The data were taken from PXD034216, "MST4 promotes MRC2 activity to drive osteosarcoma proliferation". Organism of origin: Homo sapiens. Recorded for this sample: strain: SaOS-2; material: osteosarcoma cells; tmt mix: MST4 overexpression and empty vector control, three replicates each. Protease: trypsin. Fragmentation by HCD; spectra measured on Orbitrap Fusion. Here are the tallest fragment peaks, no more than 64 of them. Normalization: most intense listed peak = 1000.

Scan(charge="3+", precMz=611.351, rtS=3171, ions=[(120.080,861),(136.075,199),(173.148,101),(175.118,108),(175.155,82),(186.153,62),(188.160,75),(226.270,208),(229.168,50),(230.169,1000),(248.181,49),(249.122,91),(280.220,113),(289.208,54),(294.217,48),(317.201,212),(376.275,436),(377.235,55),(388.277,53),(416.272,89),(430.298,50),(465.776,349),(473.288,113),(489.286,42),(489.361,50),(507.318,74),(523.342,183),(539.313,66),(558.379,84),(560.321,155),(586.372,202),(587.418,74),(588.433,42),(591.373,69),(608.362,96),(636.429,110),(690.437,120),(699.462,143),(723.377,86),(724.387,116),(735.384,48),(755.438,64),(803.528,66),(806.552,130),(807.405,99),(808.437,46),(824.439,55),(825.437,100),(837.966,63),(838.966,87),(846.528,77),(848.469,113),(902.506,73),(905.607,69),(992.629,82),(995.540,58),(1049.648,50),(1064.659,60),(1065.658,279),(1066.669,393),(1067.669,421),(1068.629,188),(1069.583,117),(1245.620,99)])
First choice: [+229.1629]-K[+229.1629]PMDFFTMK[+229.1629]
Match confidence: almost certain
PTMs: a TMT 6/10/11-plex tag on the N-terminus, a TMT 6/10/11-plex tag on K1 and a TMT 6/10/11-plex tag on K9; Calculated monoisotopic mass: 1831.0345 Da; Matched intensity: 36%; Cleavages seen: 6 of 8; Neutral mass: 1831.031 Da; Residues the ladder does not order: P2-D4
Annotated peaks:
m/z 120.080: Imm-F
m/z 230.169: intact tag
m/z 294.217: b1++
m/z 376.275: y1+
m/z 465.776: b4++
m/z 507.318: y2+
m/z 539.313: b5++
m/z 587.418: b1+
m/z 608.362: y3+
m/z 755.438: y4+
m/z 902.506: y5+
m/z 1245.620: y8+